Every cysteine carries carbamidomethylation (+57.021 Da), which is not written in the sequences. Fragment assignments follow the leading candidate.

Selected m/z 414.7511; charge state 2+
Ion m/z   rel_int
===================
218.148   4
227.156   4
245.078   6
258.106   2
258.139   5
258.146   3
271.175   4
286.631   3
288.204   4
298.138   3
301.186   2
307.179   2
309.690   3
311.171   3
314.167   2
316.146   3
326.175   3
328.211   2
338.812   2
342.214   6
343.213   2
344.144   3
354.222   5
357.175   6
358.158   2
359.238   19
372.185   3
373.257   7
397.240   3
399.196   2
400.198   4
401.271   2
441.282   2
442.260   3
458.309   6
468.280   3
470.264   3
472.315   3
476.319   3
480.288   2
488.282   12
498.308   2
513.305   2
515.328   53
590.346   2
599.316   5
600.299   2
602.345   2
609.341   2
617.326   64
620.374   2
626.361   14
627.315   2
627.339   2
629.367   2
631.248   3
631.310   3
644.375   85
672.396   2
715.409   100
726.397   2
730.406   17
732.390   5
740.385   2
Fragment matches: y7 715.409 | y6 644.375 | y5 515.328 | y3 359.238 | y6-H2O 626.361 | int(AEGV) 357.175 | y4 458.309 | y3-NH3 342.214 | y2-NH3 271.175 | y2 288.204 | b5 470.264 | y4-NH3 441.282 | b3 314.167 | y5-NH3 498.308 | y6-NH3 627.339
Possible identities:
#1 LAEGVALR (confidence 0.99)
PTMs: none
Calculated mass: 827.4865 Da
Matched intensity: 58%
Bonds covered: 6 of 7
Species: Caulobacter vibrioides
Measured neutral mass: 827.488 Da
Residues whose order the peaks leave open: L7-R8

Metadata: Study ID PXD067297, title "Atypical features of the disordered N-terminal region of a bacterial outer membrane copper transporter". The sample was obtained from Caulobacter vibrioides NA1000. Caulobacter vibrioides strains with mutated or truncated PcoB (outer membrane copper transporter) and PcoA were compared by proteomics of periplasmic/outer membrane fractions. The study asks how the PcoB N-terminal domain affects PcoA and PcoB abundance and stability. Experimental condition: strain: NA1000; medium: PYE. The proteins underwent trypsin digestion. Spectra were acquired on timsTOF Pro.